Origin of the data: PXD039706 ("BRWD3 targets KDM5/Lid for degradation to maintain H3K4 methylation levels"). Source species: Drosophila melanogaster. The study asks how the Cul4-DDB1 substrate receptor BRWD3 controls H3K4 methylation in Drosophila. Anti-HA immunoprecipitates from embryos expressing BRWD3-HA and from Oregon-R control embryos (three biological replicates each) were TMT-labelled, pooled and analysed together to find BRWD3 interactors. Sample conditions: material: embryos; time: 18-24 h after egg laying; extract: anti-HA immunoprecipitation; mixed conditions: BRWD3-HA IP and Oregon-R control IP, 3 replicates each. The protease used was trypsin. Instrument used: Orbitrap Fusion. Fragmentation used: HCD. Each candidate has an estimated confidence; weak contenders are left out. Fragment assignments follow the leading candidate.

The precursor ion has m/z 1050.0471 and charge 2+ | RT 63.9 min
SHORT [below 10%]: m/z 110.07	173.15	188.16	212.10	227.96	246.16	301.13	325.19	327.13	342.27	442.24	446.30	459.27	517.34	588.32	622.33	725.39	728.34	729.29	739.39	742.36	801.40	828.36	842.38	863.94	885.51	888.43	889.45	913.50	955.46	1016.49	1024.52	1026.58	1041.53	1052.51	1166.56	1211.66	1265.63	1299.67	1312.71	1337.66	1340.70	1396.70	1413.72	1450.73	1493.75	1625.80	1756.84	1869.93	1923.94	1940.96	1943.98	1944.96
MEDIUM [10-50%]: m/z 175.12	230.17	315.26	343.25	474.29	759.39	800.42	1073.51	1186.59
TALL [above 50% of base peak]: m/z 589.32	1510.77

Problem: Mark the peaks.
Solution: 175.12 = y1 +R, 246.16 = y2 +A, 459.27 = y4 +NV, 622.33 = y5 +Y, 759.39 = y6 +H, 888.43 = y7 +E, 1016.49 = y8 +Q, 1073.51 = y9 +G, 1186.59 = y10 +I, 1299.67 = y11 +I, 1413.72 = y12 +N, 1510.77 = y13 +P, 1625.80 = y14 +D, 1756.84 = y15 +M, 343.25 = b1 +[TMT6plex]-I, 474.29 = b2 +M, 589.32 = b3 +D, 800.42 = b5 +PN, 913.50 = b6 +I, 1026.58 = b7 +I, 1211.66 = b9 +GQ, 1340.70 = b10 +E, 739.39 = b11++ +H, 442.24 = y4-NH3, 742.36 = y6-NH3, 1396.70 = y12-NH3, 1493.75 = y13-NH3, 315.26 = a1, 446.30 = a2, 885.51 = a6, 1312.71 = a10, 1041.53 = prec-NH3++, 212.10 = int. PN, 301.13 = int. HY, 325.19 = int. PNI, 327.13 = int. DPN, 110.07 = imm H, 230.17 = tag ion

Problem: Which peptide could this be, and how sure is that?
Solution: {"[TMT6plex]-IMDPNIIGQEHYNVAR": "99%"}

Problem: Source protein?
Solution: ATP synthase subunit beta, mitochondrial (ATPsynbeta, Q05825), residues 384 to 399 (other genes whose proteins hold it: 1).

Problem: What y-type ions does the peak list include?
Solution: y1, y2, y4, y5, y6, y7, y8, y9, y10, y11, y12, y13, y14 and y15.

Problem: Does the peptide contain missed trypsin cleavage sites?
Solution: None.